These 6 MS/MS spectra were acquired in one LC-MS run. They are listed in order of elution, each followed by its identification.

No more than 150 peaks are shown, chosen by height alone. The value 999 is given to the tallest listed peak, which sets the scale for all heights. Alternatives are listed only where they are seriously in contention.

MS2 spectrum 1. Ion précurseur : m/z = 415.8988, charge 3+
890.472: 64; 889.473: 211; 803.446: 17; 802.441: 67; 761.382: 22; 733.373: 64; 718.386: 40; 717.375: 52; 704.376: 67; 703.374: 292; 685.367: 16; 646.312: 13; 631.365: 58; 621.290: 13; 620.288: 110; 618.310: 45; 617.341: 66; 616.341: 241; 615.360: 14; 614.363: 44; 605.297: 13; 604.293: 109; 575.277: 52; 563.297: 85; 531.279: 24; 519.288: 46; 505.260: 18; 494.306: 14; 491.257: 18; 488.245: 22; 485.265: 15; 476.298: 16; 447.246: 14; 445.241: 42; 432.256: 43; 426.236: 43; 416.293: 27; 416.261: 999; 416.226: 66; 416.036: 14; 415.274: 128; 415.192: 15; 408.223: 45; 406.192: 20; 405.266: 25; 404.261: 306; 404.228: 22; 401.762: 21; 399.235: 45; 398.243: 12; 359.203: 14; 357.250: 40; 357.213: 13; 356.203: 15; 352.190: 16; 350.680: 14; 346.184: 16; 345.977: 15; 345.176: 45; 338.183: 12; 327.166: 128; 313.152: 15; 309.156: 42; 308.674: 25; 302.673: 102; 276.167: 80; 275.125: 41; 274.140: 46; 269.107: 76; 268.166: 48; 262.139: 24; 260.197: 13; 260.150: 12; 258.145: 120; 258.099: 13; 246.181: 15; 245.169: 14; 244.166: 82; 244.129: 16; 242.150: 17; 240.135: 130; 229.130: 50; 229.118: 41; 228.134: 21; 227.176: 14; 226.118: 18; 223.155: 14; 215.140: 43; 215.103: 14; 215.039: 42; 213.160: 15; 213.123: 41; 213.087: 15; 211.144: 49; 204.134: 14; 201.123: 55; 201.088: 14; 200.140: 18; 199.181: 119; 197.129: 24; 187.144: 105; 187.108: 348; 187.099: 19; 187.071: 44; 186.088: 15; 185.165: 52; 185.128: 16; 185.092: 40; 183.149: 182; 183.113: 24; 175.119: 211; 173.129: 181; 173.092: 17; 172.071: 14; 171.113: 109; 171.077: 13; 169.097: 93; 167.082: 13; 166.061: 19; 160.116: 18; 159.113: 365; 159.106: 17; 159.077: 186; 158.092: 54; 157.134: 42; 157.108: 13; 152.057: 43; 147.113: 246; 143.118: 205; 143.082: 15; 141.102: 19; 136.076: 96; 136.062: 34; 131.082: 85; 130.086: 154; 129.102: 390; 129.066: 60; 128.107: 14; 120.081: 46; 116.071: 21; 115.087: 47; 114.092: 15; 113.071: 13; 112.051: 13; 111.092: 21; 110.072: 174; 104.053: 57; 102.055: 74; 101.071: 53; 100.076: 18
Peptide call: VSAVSVSPDTRK [confident]
PTMs: none; Order not fixed by the main ion series: V1-S2, T10-R11
Peak labels:
129.102,y1-H2O
130.086,y1-NH3
147.113,y1
159.113,a2
160.116,a2 isotope
169.097,b2-H2O
187.108,b2
240.135,b3-H2O
258.145,b3
260.150,y4^2
274.140,internal-SVS
308.674,y5^2
345.176,internal-SAVS
352.190,y6^2
357.213,b4
404.261,y3
405.266,y3 isotope
426.236,b5-H2O
445.241,y8^2
519.288,y4
616.341,y5
617.341,y5 isotope
685.367,y6-H2O
703.374,y6
704.376,y6 isotope
802.441,y7
803.446,y7 isotope
889.473,y8
890.472,y8 isotope

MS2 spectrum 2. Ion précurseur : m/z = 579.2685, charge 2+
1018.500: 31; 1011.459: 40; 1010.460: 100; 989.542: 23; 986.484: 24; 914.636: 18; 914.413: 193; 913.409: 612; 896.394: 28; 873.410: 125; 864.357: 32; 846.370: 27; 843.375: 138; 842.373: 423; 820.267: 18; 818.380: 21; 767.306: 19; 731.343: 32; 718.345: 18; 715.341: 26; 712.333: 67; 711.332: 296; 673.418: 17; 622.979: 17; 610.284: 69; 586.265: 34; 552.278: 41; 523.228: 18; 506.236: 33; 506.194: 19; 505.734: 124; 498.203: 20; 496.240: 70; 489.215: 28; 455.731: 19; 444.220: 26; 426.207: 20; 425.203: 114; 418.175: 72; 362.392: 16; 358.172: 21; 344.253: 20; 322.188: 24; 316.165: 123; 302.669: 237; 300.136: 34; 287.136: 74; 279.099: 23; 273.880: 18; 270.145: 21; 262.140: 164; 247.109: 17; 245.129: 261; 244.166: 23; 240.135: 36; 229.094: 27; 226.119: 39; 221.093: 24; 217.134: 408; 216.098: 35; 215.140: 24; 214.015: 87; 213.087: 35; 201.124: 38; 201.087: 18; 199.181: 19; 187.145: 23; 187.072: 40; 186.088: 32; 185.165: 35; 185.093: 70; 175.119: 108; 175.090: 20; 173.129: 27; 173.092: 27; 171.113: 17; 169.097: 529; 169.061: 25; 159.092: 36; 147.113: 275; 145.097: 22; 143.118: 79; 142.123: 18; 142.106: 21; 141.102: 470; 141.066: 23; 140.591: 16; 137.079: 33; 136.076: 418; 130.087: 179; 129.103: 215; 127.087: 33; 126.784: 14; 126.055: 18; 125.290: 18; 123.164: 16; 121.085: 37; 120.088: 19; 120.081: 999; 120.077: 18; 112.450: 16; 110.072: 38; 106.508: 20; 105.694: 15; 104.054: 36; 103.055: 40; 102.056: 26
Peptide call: FPAMTNAYDK [confident]
PTMs: none; Order not fixed by the main ion series: none
Peak labels:
104.054,immonium M
120.081,immonium F
121.085,immonium F isotope
129.103,y1-H2O
130.087,y1-NH3
136.076,immonium Y
137.079,immonium Y isotope
141.102,internal-PA-CO
142.106,internal-PA-CO isotope
147.113,y1
169.097,internal-PA
186.088,internal-NA
216.098,internal-TN
217.134,a2
245.129,b2
262.140,y2
279.099,internal-YD
287.136,internal-TNA
300.136,internal-PAM
316.165,b3
418.175,internal-AMTN
425.203,y3
426.207,y3 isotope
496.240,y4
505.734,y9^2
506.236,y9^2 isotope
586.265,internal-PAMTNA
610.284,y5
711.332,y6
712.333,y6 isotope
842.373,y7
843.375,y7 isotope
896.394,b8
913.409,y8
914.413,y8 isotope
1010.460,y9
1011.459,y9 isotope

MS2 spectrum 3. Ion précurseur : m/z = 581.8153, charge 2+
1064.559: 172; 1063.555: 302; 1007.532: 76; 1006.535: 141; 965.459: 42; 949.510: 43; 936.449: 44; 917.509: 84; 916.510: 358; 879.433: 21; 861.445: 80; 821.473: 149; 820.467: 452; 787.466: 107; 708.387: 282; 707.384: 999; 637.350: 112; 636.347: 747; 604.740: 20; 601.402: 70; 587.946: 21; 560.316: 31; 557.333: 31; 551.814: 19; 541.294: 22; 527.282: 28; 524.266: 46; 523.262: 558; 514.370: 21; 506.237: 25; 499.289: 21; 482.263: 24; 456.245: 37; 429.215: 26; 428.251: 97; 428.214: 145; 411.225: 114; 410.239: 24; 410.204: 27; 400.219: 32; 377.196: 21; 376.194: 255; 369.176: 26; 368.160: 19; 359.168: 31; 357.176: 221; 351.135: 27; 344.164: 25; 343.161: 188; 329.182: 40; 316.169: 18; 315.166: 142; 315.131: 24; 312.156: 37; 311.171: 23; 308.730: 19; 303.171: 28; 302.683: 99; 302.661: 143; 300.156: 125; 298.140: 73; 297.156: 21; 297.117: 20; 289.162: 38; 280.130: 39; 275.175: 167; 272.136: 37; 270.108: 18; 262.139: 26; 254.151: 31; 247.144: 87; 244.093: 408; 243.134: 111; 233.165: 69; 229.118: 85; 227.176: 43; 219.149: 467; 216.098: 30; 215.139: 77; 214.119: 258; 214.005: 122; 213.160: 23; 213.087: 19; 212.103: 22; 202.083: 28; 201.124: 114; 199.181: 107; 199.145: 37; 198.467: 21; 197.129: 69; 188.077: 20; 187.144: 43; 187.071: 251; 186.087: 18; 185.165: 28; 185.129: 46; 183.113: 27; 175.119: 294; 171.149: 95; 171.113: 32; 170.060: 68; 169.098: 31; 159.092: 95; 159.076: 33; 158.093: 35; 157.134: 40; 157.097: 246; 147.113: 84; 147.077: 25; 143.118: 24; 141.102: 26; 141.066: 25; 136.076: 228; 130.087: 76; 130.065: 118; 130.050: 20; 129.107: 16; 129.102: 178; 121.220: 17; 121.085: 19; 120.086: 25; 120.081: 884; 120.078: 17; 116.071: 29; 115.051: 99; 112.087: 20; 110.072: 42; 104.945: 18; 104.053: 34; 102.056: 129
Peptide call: VGGELALFSNR [confident]
PTMs: none; Order not fixed by the main ion series: none
Peak labels:
102.056,immonium E
112.087,immonium R-NH3
115.051,internal-GG
120.081,immonium F
121.085,immonium F isotope
129.102,a2
157.097,b2
157.134,internal-LA-CO
158.093,y1-NH3
159.076,internal-GE-CO
175.119,y1
185.129,internal-LA
187.071,internal-GE
188.077,internal-GE isotope
202.083,internal-SN
214.119,b3
215.139,internal-EL-CO
243.134,internal-EL
244.093,internal-GGE
272.136,y2-NH3
289.162,y2
300.156,internal-GEL
315.166,a4
316.169,a4 isotope
343.161,b4
344.164,b4 isotope
357.176,internal-GGEL
359.168,y3-NH3
376.194,y3
377.196,y3 isotope
428.251,a5
456.245,b5
499.289,a6
506.237,y4-NH3
523.262,y4
524.266,y4 isotope
527.282,b6
636.347,y5
637.350,y5 isotope
707.384,y6
708.387,y6 isotope
820.467,y7
821.473,y7 isotope
949.510,y8
1006.535,y9
1007.532,y9 isotope
1063.555,y10
1064.559,y10 isotope

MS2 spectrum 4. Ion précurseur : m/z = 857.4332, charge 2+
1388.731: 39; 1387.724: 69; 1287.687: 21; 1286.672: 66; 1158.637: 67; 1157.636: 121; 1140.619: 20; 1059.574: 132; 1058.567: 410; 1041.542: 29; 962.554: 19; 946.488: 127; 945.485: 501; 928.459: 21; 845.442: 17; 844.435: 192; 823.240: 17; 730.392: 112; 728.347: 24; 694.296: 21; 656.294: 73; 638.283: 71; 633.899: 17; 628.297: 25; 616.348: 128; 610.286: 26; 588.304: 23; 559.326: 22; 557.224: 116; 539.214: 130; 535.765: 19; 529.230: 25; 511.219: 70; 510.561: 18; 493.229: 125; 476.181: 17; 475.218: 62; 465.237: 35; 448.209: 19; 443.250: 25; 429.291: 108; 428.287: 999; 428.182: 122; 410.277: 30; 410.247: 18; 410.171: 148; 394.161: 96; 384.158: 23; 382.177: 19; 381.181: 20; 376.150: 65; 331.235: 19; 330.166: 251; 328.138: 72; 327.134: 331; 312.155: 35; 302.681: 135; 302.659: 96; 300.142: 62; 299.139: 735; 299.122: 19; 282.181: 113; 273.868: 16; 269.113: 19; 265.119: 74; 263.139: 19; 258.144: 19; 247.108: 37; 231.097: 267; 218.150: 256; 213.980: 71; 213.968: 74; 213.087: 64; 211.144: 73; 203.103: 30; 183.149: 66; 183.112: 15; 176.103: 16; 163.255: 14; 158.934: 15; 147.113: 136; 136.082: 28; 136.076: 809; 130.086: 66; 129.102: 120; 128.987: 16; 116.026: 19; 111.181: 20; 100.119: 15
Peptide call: YYTEVITNNGMPLAK [confident]
PTMs: none; Order not fixed by the main ion series: none
Peak labels:
129.102,y1-H2O
130.086,y1-NH3
136.076,immonium Y
147.113,y1
183.149,internal-PL-CO
203.103,internal-TE-CO
211.144,internal-PL
213.087,internal-TE-H2O
218.150,y2
231.097,internal-TE
247.108,internal-YT-H2O
265.119,internal-YT
282.181,internal-PLA
299.139,a2
300.142,a2 isotope
312.155,internal-TEV-H2O
327.134,b2
328.138,b2 isotope
330.166,internal-TEV
331.235,y3
376.150,internal-YTE-H2O
394.161,internal-YTE
410.171,b3-H2O
410.277,y4-H2O
428.182,b3
428.287,y4
429.291,y4 isotope
443.250,internal-TEVI
493.229,internal-YTEV
529.230,a4
539.214,b4-H2O
557.224,b4
559.326,y5
616.348,y6
628.297,a5
638.283,b5-H2O
656.294,b5
730.392,y7
844.435,y8
845.442,y8 isotope
928.459,y9-NH3
945.485,y9
946.488,y9 isotope
1041.542,y10-NH3
1058.567,y10
1059.574,y10 isotope
1140.619,y11-NH3
1157.636,y11
1158.637,y11 isotope
1286.672,y12
1387.724,y13
1388.731,y13 isotope

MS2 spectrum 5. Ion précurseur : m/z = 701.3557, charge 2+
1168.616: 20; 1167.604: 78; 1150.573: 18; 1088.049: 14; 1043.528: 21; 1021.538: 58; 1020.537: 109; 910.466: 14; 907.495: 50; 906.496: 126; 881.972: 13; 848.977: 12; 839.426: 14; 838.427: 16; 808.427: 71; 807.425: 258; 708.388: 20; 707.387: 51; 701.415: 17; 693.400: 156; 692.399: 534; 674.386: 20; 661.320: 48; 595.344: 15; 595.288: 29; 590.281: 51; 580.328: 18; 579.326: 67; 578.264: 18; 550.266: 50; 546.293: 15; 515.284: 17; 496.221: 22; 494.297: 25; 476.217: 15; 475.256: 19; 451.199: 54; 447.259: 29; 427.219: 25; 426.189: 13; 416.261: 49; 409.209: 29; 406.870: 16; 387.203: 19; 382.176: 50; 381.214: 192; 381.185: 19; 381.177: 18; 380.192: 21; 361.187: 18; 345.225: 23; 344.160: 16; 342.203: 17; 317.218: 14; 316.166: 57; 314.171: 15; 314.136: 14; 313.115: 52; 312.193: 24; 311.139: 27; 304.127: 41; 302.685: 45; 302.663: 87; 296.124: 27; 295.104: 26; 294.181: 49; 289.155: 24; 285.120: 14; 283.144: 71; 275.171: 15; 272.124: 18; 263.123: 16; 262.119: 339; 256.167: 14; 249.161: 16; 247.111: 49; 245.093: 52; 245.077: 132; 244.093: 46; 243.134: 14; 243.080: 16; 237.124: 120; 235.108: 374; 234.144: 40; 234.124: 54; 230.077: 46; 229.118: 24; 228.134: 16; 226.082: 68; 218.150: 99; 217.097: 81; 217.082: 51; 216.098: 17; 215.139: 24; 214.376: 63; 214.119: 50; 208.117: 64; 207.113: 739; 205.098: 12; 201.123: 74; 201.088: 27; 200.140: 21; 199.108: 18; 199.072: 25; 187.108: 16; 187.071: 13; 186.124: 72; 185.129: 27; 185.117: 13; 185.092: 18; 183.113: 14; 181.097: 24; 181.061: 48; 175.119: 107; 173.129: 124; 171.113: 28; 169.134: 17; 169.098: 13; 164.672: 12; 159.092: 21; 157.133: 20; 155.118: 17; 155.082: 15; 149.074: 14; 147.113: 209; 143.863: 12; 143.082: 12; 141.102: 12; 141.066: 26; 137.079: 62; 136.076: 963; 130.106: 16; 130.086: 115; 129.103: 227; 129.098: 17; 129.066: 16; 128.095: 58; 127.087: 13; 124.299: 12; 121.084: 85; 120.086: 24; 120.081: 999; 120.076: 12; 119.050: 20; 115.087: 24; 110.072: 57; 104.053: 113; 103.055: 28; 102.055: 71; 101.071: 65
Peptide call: AYFNVDPTLYAK [confident]
PTMs: none; Order not fixed by the main ion series: A1-Y2
Peak labels:
120.081,immonium F
121.084,immonium F isotope
129.103,y1-H2O
130.086,y1-NH3
130.106,y1-H2O isotope
136.076,immonium Y
137.079,immonium Y isotope
147.113,y1
171.113,internal-PT-CO
181.097,internal-PT-H2O
186.124,internal-NV-CO
199.108,internal-PT
200.140,y2-H2O
201.123,y2-NH3
207.113,a2
208.117,a2 isotope
214.119,internal-NV
215.139,internal-TL
217.097,b2-H2O
218.150,y2
234.124,internal-FN-CO
235.108,b2
262.119,internal-FN
263.123,internal-FN isotope
283.144,internal-YF-CO
294.181,internal-PTL-H2O
296.124,internal-DPT-H2O
311.139,internal-YF
312.193,internal-PTL
314.136,internal-DPT
361.187,internal-FNV
381.214,y3
382.176,b3
427.219,internal-DPTL
475.256,internal-PTLY
476.217,internal-FNVD
494.297,y4
496.221,b4
546.293,internal-PTLYA
578.264,b5-NH3
595.288,b5
595.344,y5
674.386,y6-H2O
692.399,y6
693.400,y6 isotope
807.425,y7
808.427,y7 isotope
906.496,y8
907.495,y8 isotope
1020.537,y9
1021.538,y9 isotope
1150.573,y10-NH3
1167.604,y10
1168.616,y10 isotope

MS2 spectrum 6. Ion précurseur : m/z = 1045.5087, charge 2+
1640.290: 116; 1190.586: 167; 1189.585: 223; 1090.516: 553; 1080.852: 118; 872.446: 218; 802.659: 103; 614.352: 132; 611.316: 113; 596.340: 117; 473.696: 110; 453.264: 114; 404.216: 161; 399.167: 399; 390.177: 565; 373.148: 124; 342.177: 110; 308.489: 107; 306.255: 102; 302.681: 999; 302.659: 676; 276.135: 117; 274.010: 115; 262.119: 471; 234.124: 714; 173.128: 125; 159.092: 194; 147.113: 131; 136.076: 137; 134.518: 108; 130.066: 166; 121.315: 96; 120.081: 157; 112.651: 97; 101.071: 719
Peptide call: NFQPDWIVAM(ox)GGGSPIDAAK [fairly confident]
PTMs: oxidation on M10; Order not fixed by the main ion series: N1-F2, P4-I7, A9-M10, G11-S14, P15-I16, D17-A19
Peak labels:
101.071,immonium Q
120.081,immonium F
147.113,y1
159.092,immonium W
234.124,a2
262.119,b2
276.135,internal-FQ
373.148,b3-NH3
390.177,b3
399.167,internal-PDW
404.216,y4
596.340,y6-H2O
611.316,internal-PDWIV
614.352,y6
872.446,y10
1090.516,y12
1189.585,y13
1190.586,y13 isotope

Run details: Methodological study of metaproteomics on mouse faeces, assessing sample preparation (with or without low speed centrifugation to remove debris) and data analysis strategies such as metagenome-derived versus single-organism databases and one- versus two-step searches. Metaproteome results are compared with metagenome taxonomy and function. Conditions of this sample: organism: mouse gut metagenome; material: faeces. Cleavage enzyme: trypsin. Fragmentation by HCD; spectra measured on Q Exactive HF.